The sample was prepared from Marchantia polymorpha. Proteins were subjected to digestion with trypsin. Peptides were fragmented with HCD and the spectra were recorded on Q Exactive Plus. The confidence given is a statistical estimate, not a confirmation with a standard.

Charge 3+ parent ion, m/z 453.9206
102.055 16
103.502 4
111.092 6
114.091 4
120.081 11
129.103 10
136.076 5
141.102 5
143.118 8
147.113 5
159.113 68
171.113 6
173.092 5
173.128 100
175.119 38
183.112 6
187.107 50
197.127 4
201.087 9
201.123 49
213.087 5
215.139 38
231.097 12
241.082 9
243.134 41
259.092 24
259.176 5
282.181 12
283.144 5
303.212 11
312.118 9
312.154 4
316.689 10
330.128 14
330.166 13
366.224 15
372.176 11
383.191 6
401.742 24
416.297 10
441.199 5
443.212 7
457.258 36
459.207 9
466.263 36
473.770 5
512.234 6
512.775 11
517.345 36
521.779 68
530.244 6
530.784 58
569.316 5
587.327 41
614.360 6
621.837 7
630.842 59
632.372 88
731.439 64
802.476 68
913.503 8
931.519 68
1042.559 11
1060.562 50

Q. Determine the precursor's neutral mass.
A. 1358.740 Da, i.e. (m/z − 1.00728) × 3.

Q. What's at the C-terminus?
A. The residue is arginine (R).

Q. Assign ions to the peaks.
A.
175.12	y1 +R
303.21	y2 +K
416.30	y3 +L
517.35	y4 +T
259.18	y4++
632.37	y5 +D
316.69	y5++
731.44	y6 +V
366.22	y6++
802.48	y7 +A
401.74	y7++
931.52	y8 +E
466.26	y8++
1060.56	y9 +E
530.78	y9++
587.33	y10++ +L
630.84	y11++ +S
187.11	b2 +VS
614.36	y5-H2O
913.50	y8-H2O
457.26	y8-H2O++
1042.56	y9-H2O
521.78	y9-H2O++
621.84	y11-H2O++
282.18	b3-H2O
159.11	a2
143.12	int. AV-CO
171.11	int. AV
173.09	int. EA-CO
173.13	int. SL-CO
183.11	int. SL-H2O
197.13	int. TL-H2O
201.09	int. EA
201.12	int. SL
215.14	int. TL
231.10	int. EE-CO
241.08	int. EE-H2O
243.13	int. LE
259.09	int. EE
312.12	int. EEA-H2O
312.15	int. SLE-H2O
330.13	int. EEA
330.17	int. SLE
372.18	int. LEE
443.21	int. LEEA
459.21	int. SLEE
102.06	immonium E

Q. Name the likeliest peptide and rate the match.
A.
1. VSLEEAVDTLKR (almost certain, 99%)